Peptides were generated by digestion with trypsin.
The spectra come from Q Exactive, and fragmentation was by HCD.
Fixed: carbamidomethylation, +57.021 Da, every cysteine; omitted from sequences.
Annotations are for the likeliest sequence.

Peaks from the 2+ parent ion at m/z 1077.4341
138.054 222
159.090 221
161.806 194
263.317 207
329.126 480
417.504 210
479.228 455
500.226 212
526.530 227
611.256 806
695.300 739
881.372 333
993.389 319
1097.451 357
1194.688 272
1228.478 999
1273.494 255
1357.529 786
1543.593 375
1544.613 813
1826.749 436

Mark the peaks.
479.23 y4, 695.30 y6 +SE, 881.37 y7 +W, 1097.45 y9 +SE, 1228.48 y10 +M, 1357.53 y11 +E, 1543.59 y12 +W, 993.39 y16(2+), 329.13 b3 +PAC, 611.26 b6 +GPQ, 1273.49 b11, 159.09 W immonium

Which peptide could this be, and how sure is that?
- PACGPQWEMSEWSECTAK, 99%

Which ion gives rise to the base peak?
That peak, m/z 1228.478, is y10: the last 10 residues (MSEWSECTAK), charge 1+.